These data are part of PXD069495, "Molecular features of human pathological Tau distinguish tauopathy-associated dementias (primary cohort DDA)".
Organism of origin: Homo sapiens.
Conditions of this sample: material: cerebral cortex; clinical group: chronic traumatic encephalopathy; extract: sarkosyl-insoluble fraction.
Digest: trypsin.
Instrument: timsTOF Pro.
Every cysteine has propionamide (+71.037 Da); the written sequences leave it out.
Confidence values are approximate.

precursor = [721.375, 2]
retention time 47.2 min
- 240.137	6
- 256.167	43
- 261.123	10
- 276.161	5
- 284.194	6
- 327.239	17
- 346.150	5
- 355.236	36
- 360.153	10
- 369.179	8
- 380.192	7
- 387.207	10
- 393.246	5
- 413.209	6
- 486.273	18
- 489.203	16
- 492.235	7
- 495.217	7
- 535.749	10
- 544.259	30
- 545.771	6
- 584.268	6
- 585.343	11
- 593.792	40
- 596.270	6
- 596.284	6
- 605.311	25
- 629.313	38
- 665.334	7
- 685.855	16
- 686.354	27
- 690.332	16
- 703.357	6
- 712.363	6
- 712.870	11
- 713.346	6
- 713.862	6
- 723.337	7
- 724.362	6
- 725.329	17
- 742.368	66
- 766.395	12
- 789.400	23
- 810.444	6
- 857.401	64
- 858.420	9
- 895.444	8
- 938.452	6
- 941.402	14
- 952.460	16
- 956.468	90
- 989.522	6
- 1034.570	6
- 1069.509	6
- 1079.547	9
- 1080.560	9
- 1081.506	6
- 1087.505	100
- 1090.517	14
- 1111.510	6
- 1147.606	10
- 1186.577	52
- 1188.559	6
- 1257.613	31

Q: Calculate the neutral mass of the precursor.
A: It comes to 1440.735 Da, via (m/z − 1.00728) × 2.

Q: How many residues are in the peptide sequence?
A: Number of residues: 13.

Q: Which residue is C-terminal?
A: Residue: lysine (K).

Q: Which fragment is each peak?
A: y4+ = 492.235 | y5+ = 605.311 | y6+ = 742.368 | y7+ = 857.401 | y8+ = 956.468 | y9+ = 1087.505 | y9++ = 544.259 | y10+ = 1186.577 | y10++ = 593.792 | y11+ = 1257.613 | y11++ = 629.313 | y12++ = 685.855 | b3+ = 256.167 | b4+ = 355.236 | b5+ = 486.273 | b6+ = 585.343 | b10+ = 1079.547 | y6-H2O+ = 724.362 | y8-H2O+ = 938.452 | y9-H2O+ = 1069.509 | y9-NH3++ = 535.749 | a4+ = 327.239 | precursor-H2O++ = 712.363 | precursor-NH3++ = 712.870 | int. LAV = 284.194 | int. HLE = 380.192 | int. DHLE = 495.217

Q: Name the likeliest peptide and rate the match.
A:
#1 ALAVMVDHLESEK, 0.99

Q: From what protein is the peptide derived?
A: Cytoskeleton-associated protein 5 (CKAP5, Q14008), residues 1223 to 1235.

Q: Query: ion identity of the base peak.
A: It is y9+ at m/z 1087.505: the last 9 residues (MVDHLESEK), charge 1+.